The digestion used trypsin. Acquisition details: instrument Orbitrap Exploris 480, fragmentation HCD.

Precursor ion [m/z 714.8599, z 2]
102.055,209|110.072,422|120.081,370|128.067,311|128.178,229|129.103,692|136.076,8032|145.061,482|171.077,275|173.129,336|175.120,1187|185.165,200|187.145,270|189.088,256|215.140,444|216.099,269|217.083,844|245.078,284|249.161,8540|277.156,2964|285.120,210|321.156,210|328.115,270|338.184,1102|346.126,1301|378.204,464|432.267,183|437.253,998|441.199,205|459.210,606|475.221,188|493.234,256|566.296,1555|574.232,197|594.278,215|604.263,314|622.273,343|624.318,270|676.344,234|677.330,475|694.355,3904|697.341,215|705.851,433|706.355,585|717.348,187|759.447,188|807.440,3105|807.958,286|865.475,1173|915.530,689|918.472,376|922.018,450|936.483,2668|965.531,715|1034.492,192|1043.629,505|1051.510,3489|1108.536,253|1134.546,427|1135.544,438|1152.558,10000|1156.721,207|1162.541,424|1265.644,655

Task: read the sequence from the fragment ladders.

The 2+ precursor ion, m/z 714.8599, has neutral mass 1427.705 Da.

y series | from C-terminus | start H2O + H+ (19.018):
y1 175.120: +156.102 = R
y2 338.184: +163.064 = Y
y3 437.253: +99.069 = V
y4 566.296: +129.043 = E
y5 694.355: +128.059 = Q
y6 807.440: +113.085 = L/I
y7 936.483: +129.043 = E
y8 1051.510: +115.027 = D
y9 1152.558: +101.048 = T
y10 1265.644: +113.086 = L/I
From the final y ion to the whole peptide (MH+): 163.07 = Y

The b ladder begins at 1.007 (a proton) and is read from the N-terminus:
b2 277.156: +276.149 = possibly L/I + Y
b3 378.204: +101.048 = T
b4 493.234: +115.030 = D
b5 622.273: +129.039 = E

This spectrum was matched to YLTDEIQEVYR, which has a computed mass of 1427.693 Da. These steps cannot tell L from I.

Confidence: 0.99
Peak labels:
175.12: y1
338.18: y2
437.25: y3
566.30: y4
694.36: y5
807.44: y6
936.48: y7
1051.51: y8
1152.56: y9
1265.64: y10
277.16: b2
378.20: b3
493.23: b4
622.27: b5
321.16: y2-NH3
676.34: y5-H2O
677.33: y5-NH3
918.47: y7-H2O
1034.49: y8-NH3
1134.55: y9-H2O
624.32: y10-H2O^2
475.22: b4-H2O
604.26: b5-H2O
717.35: b6-H2O
249.16: a2
594.28: a5
705.85: precursor-H2O^2
187.15: int. LT-CO
189.09: int. TD-CO
215.14: int. LT
217.08: int. TD
245.08: int. DE
328.12: int. TDE-H2O
346.13: int. TDE
459.21: int. LTDE
102.06: Imm-E
136.08: Imm-Y
706.36: precursor-H2O^2 isotope
1135.54: y9-H2O isotope